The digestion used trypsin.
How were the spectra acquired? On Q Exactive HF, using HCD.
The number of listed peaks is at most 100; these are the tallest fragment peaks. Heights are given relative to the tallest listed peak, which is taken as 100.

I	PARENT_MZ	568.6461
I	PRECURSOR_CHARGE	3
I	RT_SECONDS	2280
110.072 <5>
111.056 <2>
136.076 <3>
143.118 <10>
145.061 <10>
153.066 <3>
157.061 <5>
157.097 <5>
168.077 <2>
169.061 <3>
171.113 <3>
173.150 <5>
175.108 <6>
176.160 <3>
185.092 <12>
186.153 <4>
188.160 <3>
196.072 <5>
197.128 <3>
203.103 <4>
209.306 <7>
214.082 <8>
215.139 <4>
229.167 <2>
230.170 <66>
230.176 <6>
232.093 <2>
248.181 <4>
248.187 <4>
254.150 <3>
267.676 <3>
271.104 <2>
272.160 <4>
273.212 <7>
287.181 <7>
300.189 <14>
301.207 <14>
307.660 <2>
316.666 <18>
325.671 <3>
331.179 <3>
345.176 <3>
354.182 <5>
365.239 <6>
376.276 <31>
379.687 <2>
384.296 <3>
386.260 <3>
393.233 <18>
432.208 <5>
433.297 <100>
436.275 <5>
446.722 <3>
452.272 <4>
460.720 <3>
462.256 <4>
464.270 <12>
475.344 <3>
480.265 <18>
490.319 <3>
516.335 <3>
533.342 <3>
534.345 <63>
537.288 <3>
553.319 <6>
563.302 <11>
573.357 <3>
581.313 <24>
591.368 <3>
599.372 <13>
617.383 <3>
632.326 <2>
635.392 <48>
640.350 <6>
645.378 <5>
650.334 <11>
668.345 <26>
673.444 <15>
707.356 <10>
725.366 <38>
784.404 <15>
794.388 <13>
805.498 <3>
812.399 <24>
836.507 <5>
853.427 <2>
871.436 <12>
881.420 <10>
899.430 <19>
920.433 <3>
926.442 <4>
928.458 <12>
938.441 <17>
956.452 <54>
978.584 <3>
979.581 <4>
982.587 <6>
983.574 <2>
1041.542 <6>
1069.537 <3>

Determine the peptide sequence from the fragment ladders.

For precursor m/z 568.6461 and charge 3+: neutral mass 1702.916 Da.

Reading the y ions from the C-terminus, with water plus a proton (19.018) as the start:
y1 376.276: +357.258 = K(+229.16)
y2 433.297: +57.021 = G
y3 534.345: +101.048 = T
y4 635.392: +101.047 = T
y6 805.498: +170.106 = a gap that fits A + V, or G + L/I (order open)
From the last y ion to the intact peptide (MH+): 898.43 = residues left unassigned

Reading the b ions from the N-terminus, with a proton (1.007) as the start:
b1 393.233: +392.226 = Y with the terminal +229.16
b2 480.265: +87.032 = S
b3 581.313: +101.048 = T
b4 668.345: +87.032 = S
b5 725.366: +57.021 = G
b6 812.399: +87.033 = S
b7 899.430: +87.031 = S
b8 956.452: +57.022 = G
b9 1069.537: +113.085 = L/I

matched_peptide = (+229.16)-YSTSGSSGLTTGK(+229.16); calculated_mass = 1702.914 Da. The ladders do not distinguish L from I.

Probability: 0.99
Fragment assignments: {"y2": 433.30, "intact tag": 230.17, "y3": 534.35, "b8": 956.45, "y4": 635.39, "b5": 725.37, "y1": 376.28, "b4": 668.35, "b3": 581.31, "b6": 812.40, "b7": 899.43, "b1": 393.23, "b2": 480.27, "b8-18": 938.44, "a6": 784.40, "b6-18": 794.39, "a8": 928.46, "int(TT-18)": 185.09, "a7": 871.44, "b3-18": 563.30, "b4-18": 650.33, "b5-18": 707.36, "int(SG)": 145.06, "b7-18": 881.42, "int(GL-28)": 143.12, "int(SGS-18)": 214.08, "a4": 640.35, "a3": 553.32, "a1": 365.24, "a9": 1041.54, "int(TT-28)": 175.11, "int(LT)": 215.14, "a2": 452.27, "int(TT)": 203.10, "b2-18": 462.26, "int(GLT)": 272.16, "int(GL)": 171.11, "y3^2+": 267.68, "y4-18": 617.38, "int(SSGL)": 345.18, "int(GLT-18)": 254.15, "y3-18": 516.34, "int(LT-18)": 197.13, "immonium Y": 136.08, "b9": 1069.54, "y6": 805.50, "int(SGS)": 232.09}